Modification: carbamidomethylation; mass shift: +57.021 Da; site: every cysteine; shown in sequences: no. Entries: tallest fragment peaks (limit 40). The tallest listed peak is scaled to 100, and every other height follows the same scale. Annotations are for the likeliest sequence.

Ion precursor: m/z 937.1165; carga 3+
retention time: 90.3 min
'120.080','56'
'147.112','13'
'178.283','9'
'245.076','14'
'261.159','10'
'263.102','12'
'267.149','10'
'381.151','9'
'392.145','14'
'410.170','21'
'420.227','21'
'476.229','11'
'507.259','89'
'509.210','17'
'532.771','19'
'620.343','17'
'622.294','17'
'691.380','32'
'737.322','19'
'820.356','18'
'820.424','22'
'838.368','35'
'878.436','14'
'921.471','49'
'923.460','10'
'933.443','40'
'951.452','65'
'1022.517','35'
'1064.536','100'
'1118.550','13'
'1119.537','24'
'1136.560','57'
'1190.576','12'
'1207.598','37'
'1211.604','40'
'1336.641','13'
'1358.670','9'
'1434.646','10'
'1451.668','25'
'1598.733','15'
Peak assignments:
| m/z | ion |
|---|---|
| 147.112 | y1 +K |
| 420.227 | y3 +CI |
| 507.259 | y4 +S |
| 620.343 | y5 +I |
| 691.380 | y6 +A |
| 820.424 | y7 +E |
| 921.471 | y8 +T |
| 1022.517 | y9 +T |
| 1136.560 | y10 +N |
| 1207.598 | y11 +A |
| 1336.641 | y12 +E |
| 1451.668 | y13 +D |
| 1598.733 | y14 +F |
| 381.151 | b3 +DQH |
| 509.210 | b4 +Q |
| 622.294 | b5 +L |
| 737.322 | b6 +D |
| 838.368 | b7 +T |
| 951.452 | b8 +I |
| 476.229 | b8 2+ |
| 1064.536 | b9 +L |
| 532.771 | b9 2+ |
| 1211.604 | b10 +F |
| 1358.670 | b11 +F |
| 1118.550 | y10-H2O |
| 1119.537 | y10-NH3 |
| 1190.576 | y11-NH3 |
| 1434.646 | y13-NH3 |
| 820.356 | b7-H2O |
| 933.443 | b8-H2O |
| 923.460 | a8 |
| 245.076 | int DE |
| 261.159 | int LF |
| 263.102 | int FD |
| 392.145 | int FDE |
| 410.170 | int FFD |
| 120.080 | immonium F |
Best match: DQHQLDTILFFDEANTTEAISCIK (99%)
Modified residues: only the fixed ones
Monoisotopic mass: 2808.3276 Da
From protein: E3 ubiquitin-protein ligase RNF213 (RNF213, Q63HN8)
Position in protein: 2476-2499
Protein's organism: Homo sapiens
Order not fixed by the main ion series: D1-H3, C22-I23

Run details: This one is from Homo sapiens. Experimental condition: strain: U2OS; material: cells; genotype: overexpression of TMEM55B-GFP; extract: GFP immunoprecipitation, gel bands. Enzyme used for proteolysis: trypsin. Tandem mass spectra were obtained on Orbitrap Fusion Lumos by means of HCD fragmentation.